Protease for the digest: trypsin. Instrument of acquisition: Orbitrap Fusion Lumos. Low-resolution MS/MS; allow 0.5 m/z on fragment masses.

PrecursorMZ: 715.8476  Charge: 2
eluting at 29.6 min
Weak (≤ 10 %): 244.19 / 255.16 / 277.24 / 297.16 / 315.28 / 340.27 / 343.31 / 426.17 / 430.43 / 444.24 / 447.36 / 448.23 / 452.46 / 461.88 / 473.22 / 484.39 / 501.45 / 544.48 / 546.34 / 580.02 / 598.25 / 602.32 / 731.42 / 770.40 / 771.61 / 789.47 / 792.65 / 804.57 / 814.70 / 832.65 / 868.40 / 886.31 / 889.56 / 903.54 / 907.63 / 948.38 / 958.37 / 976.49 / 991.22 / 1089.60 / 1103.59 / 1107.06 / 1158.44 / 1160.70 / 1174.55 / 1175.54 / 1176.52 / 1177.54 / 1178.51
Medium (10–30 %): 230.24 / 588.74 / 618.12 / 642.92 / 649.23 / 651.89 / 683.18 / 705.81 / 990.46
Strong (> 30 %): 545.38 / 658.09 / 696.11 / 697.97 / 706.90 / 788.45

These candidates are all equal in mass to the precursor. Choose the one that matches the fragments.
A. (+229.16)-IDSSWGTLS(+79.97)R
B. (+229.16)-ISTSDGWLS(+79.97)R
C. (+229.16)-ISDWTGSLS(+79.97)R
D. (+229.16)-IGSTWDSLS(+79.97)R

(+229.16)-ISDWTGSLS(+79.97)R, option C. Ion matches (b and y): 6 for A, 8 for B, 11 for C and 6 for D.

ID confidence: 98%
Fragment annotation: b3 545.38, y7-98 788.45, prec-18^2 706.90, y9-98 990.46, y7 886.31, b1 343.31, b5 832.65, b7 976.49, b4 731.42, b6 889.56, a1 315.28, y6-98 602.32, b3 iso1 546.34, y7-98 iso1 789.47, y8-98 903.54, b2 430.43, b8 1089.60, y4-98 444.24, b7-18 958.37, y7-18 868.40, y2-98 244.19